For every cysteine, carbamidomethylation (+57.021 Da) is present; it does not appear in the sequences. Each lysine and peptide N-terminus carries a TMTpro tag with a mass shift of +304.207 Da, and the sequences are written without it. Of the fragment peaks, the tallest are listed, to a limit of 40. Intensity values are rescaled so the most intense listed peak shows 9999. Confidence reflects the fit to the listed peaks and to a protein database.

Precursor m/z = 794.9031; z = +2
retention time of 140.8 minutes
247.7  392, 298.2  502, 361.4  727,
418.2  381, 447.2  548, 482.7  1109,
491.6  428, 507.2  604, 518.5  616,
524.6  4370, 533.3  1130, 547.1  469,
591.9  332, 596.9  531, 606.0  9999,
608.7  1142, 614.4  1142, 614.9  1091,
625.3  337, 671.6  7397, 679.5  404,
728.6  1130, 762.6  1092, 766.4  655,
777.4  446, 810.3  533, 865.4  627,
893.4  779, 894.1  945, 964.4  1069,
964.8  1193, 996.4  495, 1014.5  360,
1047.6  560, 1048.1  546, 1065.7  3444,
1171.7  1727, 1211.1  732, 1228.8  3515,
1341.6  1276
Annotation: y3 +LND 361.4, y4 +Y 524.6, y5 +T 625.3, y10 1171.7, b1 +I 418.2, b4 +ASW 762.6, b6 +MA 964.8, b7 +T 1065.7, b8 +Y 1228.8, b9 +L 1341.6, y4-NH3 507.2, y6-NH3 679.5, y7-NH3 810.3, b7-H2O 1047.6
Likeliest peptide: IASWMATYLND (very strong)
Formula: C66[13C]7H110N14[15N]2O21S
Theoretical neutral mass: 1587.7928 Da
Precursor mass error: -0.7 ppm
Bonds covered: 6 of 10
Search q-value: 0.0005
Precursor neutral mass: 1587.792 Da
Cleavage: one end was not made by the enzyme
Stretches of unproven order: A2-W4, M5-A6, N10-D11

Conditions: Organism(s): Mus musculus. The protease used was trypsin. The instrument was Orbitrap Eclipse, and the fragmentation method was CID. Low-resolution MS/MS; allow 0.5 m/z on fragment masses.